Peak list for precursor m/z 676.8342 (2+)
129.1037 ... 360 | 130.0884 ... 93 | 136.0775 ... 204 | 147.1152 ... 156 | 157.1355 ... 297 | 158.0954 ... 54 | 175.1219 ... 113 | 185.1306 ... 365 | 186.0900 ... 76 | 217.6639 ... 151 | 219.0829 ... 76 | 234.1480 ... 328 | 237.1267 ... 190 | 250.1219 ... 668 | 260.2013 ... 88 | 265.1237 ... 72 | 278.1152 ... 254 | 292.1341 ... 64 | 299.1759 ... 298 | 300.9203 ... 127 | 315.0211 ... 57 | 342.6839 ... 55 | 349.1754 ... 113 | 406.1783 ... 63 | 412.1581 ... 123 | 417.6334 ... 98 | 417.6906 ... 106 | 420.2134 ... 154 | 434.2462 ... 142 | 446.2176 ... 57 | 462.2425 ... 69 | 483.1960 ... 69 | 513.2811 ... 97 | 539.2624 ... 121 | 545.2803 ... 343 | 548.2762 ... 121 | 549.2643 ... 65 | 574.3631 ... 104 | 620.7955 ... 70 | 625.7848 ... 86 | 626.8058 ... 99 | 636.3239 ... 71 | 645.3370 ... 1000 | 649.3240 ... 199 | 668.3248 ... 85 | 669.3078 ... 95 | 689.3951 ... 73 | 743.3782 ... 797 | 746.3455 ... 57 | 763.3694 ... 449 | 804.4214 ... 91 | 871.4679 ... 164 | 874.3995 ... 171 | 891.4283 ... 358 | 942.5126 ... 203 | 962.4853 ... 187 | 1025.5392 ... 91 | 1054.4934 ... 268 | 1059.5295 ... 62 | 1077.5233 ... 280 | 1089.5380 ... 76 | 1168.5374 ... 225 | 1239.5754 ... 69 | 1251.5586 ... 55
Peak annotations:
* 147.1152 = y1 +K
* 234.1480 = y2 +S
* 349.1754 = y3 +D
* 420.2134 = y4 +A
* 548.2762 = y5 +Q
* 649.3240 = y6 +T
* 763.3694 = y7 +N
* 891.4283 = y8 +Q
* 446.2176 = y8(2+)
* 1054.4934 = y9 +Y
* 1168.5374 = y10 +N
* 1239.5754 = y11 +A
* 185.1306 = b2 +LA
* 299.1759 = b3 +N
* 462.2425 = b4 +Y
* 129.1037 = y1-H2O
* 130.0884 = y1-NH3
* 746.3455 = y7-NH3
* 874.3995 = y8-NH3
* 157.1355 = a2
* 434.2462 = a4
* 668.3248 = prec-NH3(2+)
* 406.1783 = NYQ internal
* 136.0775 = imm(Y)
Peptide: LANYQNTQADSK
Probability: 99%
Elemental formula: C56H89N17O22 | Theoretical neutral mass: 1351.6368 Da | Mass error: +12.6 ppm | Explained intensity: 41% | Bond coverage: 11 of 11 | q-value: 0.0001 | Protein's organism: Carnobacterium maltaromaticum | Residues whose order the peaks leave open: none

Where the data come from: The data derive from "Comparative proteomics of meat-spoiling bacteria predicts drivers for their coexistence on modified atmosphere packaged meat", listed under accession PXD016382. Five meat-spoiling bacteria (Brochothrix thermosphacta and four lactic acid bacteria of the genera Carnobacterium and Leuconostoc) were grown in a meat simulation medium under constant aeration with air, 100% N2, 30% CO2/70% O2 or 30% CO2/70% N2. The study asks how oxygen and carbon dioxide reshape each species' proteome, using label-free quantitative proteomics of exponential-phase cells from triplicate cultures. Sample details: material: bacterial cells; medium: meat simulation medium; time: exponential growth phase. Peptides were generated by digestion with trypsin. Setup: Q Exactive HF-X, HCD.